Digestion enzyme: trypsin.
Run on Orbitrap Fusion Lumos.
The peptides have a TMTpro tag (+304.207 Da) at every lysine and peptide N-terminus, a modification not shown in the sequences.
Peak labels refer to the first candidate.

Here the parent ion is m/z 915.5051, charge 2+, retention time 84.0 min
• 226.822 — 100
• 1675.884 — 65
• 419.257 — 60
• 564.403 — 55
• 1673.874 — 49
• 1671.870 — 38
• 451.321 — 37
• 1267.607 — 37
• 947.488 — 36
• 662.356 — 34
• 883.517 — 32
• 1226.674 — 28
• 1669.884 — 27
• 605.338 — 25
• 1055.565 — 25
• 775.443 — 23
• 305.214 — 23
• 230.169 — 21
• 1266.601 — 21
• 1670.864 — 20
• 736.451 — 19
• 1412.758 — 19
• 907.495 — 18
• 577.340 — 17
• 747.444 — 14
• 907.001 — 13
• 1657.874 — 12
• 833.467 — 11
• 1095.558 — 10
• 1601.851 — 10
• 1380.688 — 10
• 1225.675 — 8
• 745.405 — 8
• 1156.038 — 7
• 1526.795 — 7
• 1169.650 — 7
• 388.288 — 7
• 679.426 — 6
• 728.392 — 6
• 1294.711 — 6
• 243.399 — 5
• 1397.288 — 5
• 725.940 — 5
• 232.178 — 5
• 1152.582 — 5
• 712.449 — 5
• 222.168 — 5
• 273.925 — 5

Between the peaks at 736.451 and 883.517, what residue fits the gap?
The interval measures 147.066 and matches phenylalanine (F), residue mass 147.068.

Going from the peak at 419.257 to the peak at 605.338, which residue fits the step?
Spacing 186.081 -> tryptophan (W), residue mass 186.079.

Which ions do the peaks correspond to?
y(1) at 451.321 | y(2) at 564.403 | y(3) at 679.426 | y(4) at 736.451 | y(5) at 883.517 | y(7) at 1055.565 | y(9) at 1225.675 | b(1) at 419.257 | b(2) at 605.338 | b(3) at 662.356 | b(4) at 775.443 | b(6) at 947.488 | b(9) at 1266.601 | a(2) at 577.340 | a(4) at 747.444 | parent-NH3^2+ at 907.001 | tag ion at 305.214 | parent-NH3^2+ isotope at 907.495

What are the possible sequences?
NWGIGDFGDLK
Probability: 0.99
Next best: nothing close

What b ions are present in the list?
b1, b2, b3, b4, b6 and b9.